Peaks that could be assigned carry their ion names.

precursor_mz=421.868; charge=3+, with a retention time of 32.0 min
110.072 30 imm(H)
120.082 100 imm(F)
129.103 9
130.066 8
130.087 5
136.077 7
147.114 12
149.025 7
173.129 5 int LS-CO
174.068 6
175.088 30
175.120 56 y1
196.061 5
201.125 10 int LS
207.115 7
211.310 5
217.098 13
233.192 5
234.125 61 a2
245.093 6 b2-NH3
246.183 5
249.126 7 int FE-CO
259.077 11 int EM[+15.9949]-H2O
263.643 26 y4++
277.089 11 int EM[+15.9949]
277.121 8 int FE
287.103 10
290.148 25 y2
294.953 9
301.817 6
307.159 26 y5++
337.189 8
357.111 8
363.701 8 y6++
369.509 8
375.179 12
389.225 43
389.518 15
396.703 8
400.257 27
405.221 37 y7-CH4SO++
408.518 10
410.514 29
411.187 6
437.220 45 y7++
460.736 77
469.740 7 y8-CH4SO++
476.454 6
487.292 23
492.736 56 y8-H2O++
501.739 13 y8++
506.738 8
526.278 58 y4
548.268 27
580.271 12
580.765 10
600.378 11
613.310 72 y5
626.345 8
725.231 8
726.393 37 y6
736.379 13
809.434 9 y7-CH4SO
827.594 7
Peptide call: NFEM[+15.9949]LSHVDR 99%
PTMs: oxidation on M4; Formula: C53H82N16O18S; Theoretical neutral mass: 1262.5714 Da; Explained intensity: 57%; Protein match: Zinc finger MYM-type protein 3 (ZMYM3, Q14202); Position in protein: 507-516; Species: Homo sapiens; Order not shown by the fragments: N1-F2, H7-V8

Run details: Organism: Homo sapiens. Enzymatic digestion was performed using trypsin. How were the ions fragmented? By HCD.